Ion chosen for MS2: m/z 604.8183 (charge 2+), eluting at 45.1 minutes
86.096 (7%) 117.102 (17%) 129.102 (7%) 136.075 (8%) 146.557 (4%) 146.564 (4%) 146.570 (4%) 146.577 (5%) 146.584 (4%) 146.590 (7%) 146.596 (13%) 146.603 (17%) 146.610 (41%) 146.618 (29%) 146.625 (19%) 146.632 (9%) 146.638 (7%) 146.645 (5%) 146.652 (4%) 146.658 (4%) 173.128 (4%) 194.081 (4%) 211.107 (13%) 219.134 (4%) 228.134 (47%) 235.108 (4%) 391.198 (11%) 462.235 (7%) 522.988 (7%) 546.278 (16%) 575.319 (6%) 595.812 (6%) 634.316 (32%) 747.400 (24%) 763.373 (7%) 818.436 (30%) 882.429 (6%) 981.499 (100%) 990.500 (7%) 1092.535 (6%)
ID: VQYAIGRSDTV - high, 99%
PTMs: none | Explained intensity: 59% | Backbone bonds with an ion: 6 of 10 | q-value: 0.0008 | Protein's organism: Homo sapiens | Measured neutral mass: 1207.622 Da | Order taken from the database: V1-Q2, G6-D9
Fragment ions:
86.096 (7%) [imm L/I] 117.102 (17%) [?] 129.102 (7%) [?] 136.075 (8%) [imm Y] 146.557 (4%) [?] 146.564 (4%) [?] 146.570 (4%) [?] 146.577 (5%) [?] 146.584 (4%) [?] 146.590 (7%) [?] 146.596 (13%) [?] 146.603 (17%) [?] 146.610 (41%) [?] 146.618 (29%) [?] 146.625 (19%) [?] 146.632 (9%) [?] 146.638 (7%) [?] 146.645 (5%) [?] 146.652 (4%) [?] 146.658 (4%) [?] 173.128 (4%) [?] 194.081 (4%) [?] 211.107 (13%) [b2-NH3+] 219.134 (4%) [y2+] 228.134 (47%) [b2+] 235.108 (4%) [internal YA] 391.198 (11%) [b3+] 462.235 (7%) [b4+] 522.988 (7%) [?] 546.278 (16%) [b10++] 575.319 (6%) [b5+] 595.812 (6%) [precursor-H2O++] 634.316 (32%) [y6+] 747.400 (24%) [y7+] 763.373 (7%) [?] 818.436 (30%) [y8+] 882.429 (6%) [?] 981.499 (100%) [y9+] 990.500 (7%) [b9+] 1092.535 (6%) [y10-NH3+]

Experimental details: The sample is from Homo sapiens. Experimental condition: run type: fraction series; strain: SK-N-MC expressing HLA-A*02:01; material: cells; health: Ewing sarcoma; treatment: interferon gamma; dose: 100 IU/mL; time: 24 h; extract: HLA class I peptides (bb7.2 immunoprecipitation); fraction: 4. A protease was not used on the sample before the peptides were measured. Data were collected with HCD fragmentation on Orbitrap Fusion.